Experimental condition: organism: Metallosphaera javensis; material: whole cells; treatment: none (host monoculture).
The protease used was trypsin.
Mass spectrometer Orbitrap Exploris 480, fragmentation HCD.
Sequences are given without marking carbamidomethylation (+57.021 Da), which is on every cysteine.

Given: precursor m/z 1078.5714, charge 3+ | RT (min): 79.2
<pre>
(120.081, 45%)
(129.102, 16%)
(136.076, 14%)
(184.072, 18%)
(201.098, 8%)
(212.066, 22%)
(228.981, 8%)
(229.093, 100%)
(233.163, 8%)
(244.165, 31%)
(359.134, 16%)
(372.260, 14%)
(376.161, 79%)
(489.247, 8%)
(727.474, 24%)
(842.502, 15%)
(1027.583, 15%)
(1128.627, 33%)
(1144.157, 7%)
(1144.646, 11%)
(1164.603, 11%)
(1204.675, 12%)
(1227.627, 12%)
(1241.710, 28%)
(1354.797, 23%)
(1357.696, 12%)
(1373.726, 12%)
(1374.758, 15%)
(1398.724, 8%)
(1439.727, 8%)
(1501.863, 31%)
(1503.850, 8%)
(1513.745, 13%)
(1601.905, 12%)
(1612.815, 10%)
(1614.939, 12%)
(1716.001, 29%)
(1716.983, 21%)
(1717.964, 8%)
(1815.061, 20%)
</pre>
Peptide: NNFLDENVSDATVVTLFLLTNAN(+0.98)ELLKPK, probability 95%
Mods: deamidation on N23
Monoisotopic mass: 3232.6867 Da
Mass error: +1.7 ppm
Backbone bonds with an ion: 16 of 28
Precursor neutral mass: 3232.692 Da
Order not shown by the fragments: D5-V8, S9-V13, N21-A22, E24-L26, P28-K29
Ion assignments: imm(F) (120.081) | y1-18 (129.102) | a2 (201.098) | b2-17 (212.066) | b2 (229.093) | y2 (244.165) | b3-17 (359.134) | y3 (372.260) | b3 (376.161) | b4 (489.247) | y6 (727.474) | y7 (842.502) | y9 (1027.583) | y10 (1128.627) | y21^2+ (1144.646) | y11 (1241.710) | y12 (1354.797) | y13 (1501.863) | y14 (1614.939) | y15 (1716.001) | y16 (1815.061)